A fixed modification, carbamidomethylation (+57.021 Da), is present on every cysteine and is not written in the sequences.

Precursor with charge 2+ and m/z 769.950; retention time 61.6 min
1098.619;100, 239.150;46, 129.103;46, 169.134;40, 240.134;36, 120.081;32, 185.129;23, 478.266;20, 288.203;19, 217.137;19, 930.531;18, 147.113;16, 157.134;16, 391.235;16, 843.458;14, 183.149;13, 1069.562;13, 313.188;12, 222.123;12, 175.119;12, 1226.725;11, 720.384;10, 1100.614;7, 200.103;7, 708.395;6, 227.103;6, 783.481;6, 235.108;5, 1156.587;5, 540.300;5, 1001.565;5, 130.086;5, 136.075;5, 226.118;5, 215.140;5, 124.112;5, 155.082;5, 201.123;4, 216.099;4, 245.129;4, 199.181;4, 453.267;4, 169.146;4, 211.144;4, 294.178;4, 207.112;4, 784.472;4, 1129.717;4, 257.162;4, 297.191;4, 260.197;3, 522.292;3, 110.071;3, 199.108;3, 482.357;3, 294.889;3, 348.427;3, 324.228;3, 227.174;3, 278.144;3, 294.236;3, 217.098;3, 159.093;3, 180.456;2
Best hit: LAQKPAPLLESPFK
Certainty: 99%
Modified residues: none; Chemical formula: C73H119N17O19; Matched intensity: 54%; Protein: AP-3 complex subunit beta-1 (AP3B1, O00203); Position in protein: 599-612; Protein's organism: Homo sapiens; Stretches of unproven order: L1-A2, P7-L8, L9-E10
Matched peaks: 120.081 = immonium F, 129.103 = y1-H2O, 130.086 = y1-NH3, 147.113 = y1, 157.134 = a2, 183.149 = int(PL-CO), 185.129 = b2, 199.181 = int(LL-CO), 200.103 = int(AQ), 211.144 = int(PL), 227.174 = int(LL), 245.129 = int(PF), 257.162 = int(QK), 294.178 = y2, 297.191 = int(KPA), 313.188 = b3, 324.228 = int(PLL), 391.235 = y3, 478.266 = y4, 540.300 = int(PLLES), 720.384 = y6, 930.531 = y8, 1001.565 = y9, 1098.619 = y10, 1226.725 = y11

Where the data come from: Species: Homo sapiens. Fragment ions were generated by HCD.